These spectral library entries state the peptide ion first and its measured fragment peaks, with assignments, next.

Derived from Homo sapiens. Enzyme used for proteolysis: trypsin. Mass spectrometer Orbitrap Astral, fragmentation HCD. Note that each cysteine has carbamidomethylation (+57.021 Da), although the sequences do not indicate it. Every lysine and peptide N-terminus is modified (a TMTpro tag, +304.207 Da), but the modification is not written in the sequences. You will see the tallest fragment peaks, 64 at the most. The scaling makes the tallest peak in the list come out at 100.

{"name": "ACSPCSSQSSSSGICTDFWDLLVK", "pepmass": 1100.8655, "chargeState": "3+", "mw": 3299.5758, "data": [[157.061, 6], [230.094, 6], [230.170, 7], [369.198, 6], [377.110, 13, "int. CTD"], [386.190, 6], [395.698, 7], [415.176, 7], [451.319, 100, "y1"], [461.302, 6], [470.721, 9], [496.183, 10], [503.797, 6], [511.193, 7], [517.245, 6], [519.238, 7], [524.179, 8, "int. CTDF"], [527.732, 6], [528.233, 6], [536.286, 14, "b2"], [550.388, 60, "y2"], [582.756, 9], [623.312, 19, "b3"], [635.282, 21], [663.471, 39, "y3"], [687.406, 6], [698.295, 6], [718.927, 6], [776.560, 11, "y4"], [782.410, 8], [791.096, 9], [812.866, 11], [825.288, 8], [837.360, 5], [850.880, 9], [880.392, 22, "b5"], [891.581, 11, "y5"], [900.361, 6], [903.874, 8], [968.424, 8], [974.924, 6], [985.426, 6], [994.872, 7], [1054.460, 11, "b7"], [1078.666, 16], [1087.434, 8], [1092.497, 10], [1096.112, 9], [1123.022, 11], [1171.095, 6], [1182.521, 7, "b8"], [1184.522, 7], [1203.661, 7], [1204.381, 9], [1218.590, 7], [1320.565, 8], [1334.696, 7], [1339.581, 11], [1356.581, 6, "b10"], [1413.196, 6], [1443.610, 14, "b11"], [1630.358, 6], [1638.308, 8], [1824.961, 6]]}
P(correct): 0.99

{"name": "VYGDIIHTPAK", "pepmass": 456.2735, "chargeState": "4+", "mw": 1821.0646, "data": [[110.071, 27, "imm H"], [119.049, 6], [136.076, 100, "imm Y"], [166.061, 4], [173.056, 3, "int. GD"], [188.648, 8], [193.107, 2], [195.087, 3], [201.123, 5, "int. DI-CO"], [221.095, 5], [223.155, 3, "int. IH-CO"], [229.118, 2, "int. DI"], [230.170, 4], [234.123, 4], [239.114, 16, "int. HT"], [240.132, 2], [251.150, 23, "int. IH"], [286.139, 5, "int. GDI"], [290.161, 3], [304.216, 5], [305.215, 25, "tag ion"], [310.209, 4, "y3^2"], [334.186, 2, "int. IHT-H2O"], [336.119, 4, "int. YGD"], [352.197, 10, "int. IHT"], [364.235, 6, "int. IIH"], [376.289, 27, "a1"], [388.289, 3], [392.246, 2], [403.280, 8], [404.283, 87, "b1"], [407.253, 3], [420.256, 18, "y5-H2O^2"], [429.262, 5, "y5^2"], [451.319, 25, "y1"], [465.283, 5, "int. IIHT"], [476.797, 9, "y6-H2O^2"], [485.802, 3, "y6^2"], [505.330, 4, "y2-NH3"], [508.286, 3], [522.358, 9, "y2"], [533.340, 5, "y7-H2O^2"], [536.284, 5], [542.349, 3, "y7^2"], [567.346, 14, "b2"], [580.315, 4], [590.854, 2, "y8-H2O^2"], [599.859, 7, "y8^2"], [602.337, 2, "b8^2"], [604.399, 4], [618.408, 5], [619.410, 66, "y3"], [619.863, 2], [624.365, 8, "b3"], [628.370, 8, "y9^2"], [637.329, 6], [649.381, 4], [676.433, 3], [702.449, 4, "y4-H2O"], [720.456, 22, "y4"], [730.445, 2], [739.395, 23, "b4"], [857.516, 3, "y5"], [965.558, 3, "b6"]]}
P(correct): 0.99

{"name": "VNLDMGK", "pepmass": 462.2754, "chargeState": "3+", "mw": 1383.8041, "data": [[161.074, 5], [188.647, 8], [230.169, 6], [233.186, 5], [305.215, 9, "tag ion"], [326.180, 5], [404.287, 11, "b1"], [410.678, 5], [451.317, 11, "y1"], [460.512, 6], [508.343, 48, "y2"], [518.325, 18, "b2"], [571.981, 7], [587.054, 5], [588.556, 5], [589.987, 5], [601.826, 18], [607.644, 6], [616.020, 6], [631.407, 9, "b3"], [639.389, 10, "y3"], [645.632, 9], [647.718, 14], [650.119, 8], [652.911, 15], [673.054, 5], [676.390, 17], [682.399, 9], [685.879, 16], [687.367, 5], [688.048, 8], [688.214, 20], [690.043, 8], [690.889, 16], [693.218, 30], [693.386, 38], [693.975, 17], [696.051, 100], [696.136, 21], [696.218, 48], [733.597, 8], [741.409, 12], [743.866, 5], [746.435, 47, "b4"], [750.034, 11], [754.409, 8, "y4"], [754.829, 12], [756.460, 18], [757.889, 16], [758.032, 15], [758.930, 7], [768.188, 11], [771.478, 6], [777.109, 12], [783.838, 15], [785.844, 16], [799.628, 22], [811.699, 22], [814.787, 9], [820.979, 8], [834.460, 11], [1037.005, 6], [1048.523, 5], [1316.418, 13]]}
P(correct): 0.99

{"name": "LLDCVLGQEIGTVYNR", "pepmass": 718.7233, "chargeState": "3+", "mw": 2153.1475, "data": [[115.086, 18], [120.080, 57], [167.082, 22], [175.119, 23, "y1"], [212.105, 15], [213.086, 31], [215.146, 16], [272.135, 18, "y2-NH3"], [284.124, 31], [305.213, 33, "tag ion"], [315.129, 23, "int. GQE"], [383.191, 25], [397.259, 15], [414.176, 18], [450.199, 17], [451.319, 44], [452.199, 22], [455.287, 17], [475.318, 16], [522.778, 20], [524.301, 26], [531.270, 32, "y9-H2O^2"], [548.372, 32], [566.344, 29], [578.350, 43], [580.361, 16], [588.659, 24], [624.830, 21], [632.822, 16], [645.403, 34], [646.408, 56, "b3"], [674.416, 20], [685.391, 35], [688.339, 35], [691.351, 21, "y6-H2O"], [704.370, 15], [709.367, 40, "y6"], [715.430, 28], [778.451, 19], [799.487, 15], [804.434, 19, "y7-H2O"], [806.437, 66, "b4"], [822.445, 26, "y7"], [835.985, 18], [839.740, 25], [845.127, 29], [848.447, 19], [867.791, 15], [905.503, 100, "b5"], [934.512, 20], [935.514, 24], [951.494, 20, "y8"], [959.994, 17], [969.165, 19], [988.491, 18], [1010.587, 20], [1051.191, 25], [1058.618, 17], [1084.606, 16], [1123.235, 23], [1136.570, 50, "y10"], [1143.581, 16], [1188.125, 16], [1354.699, 17]]}
P(correct): 0.99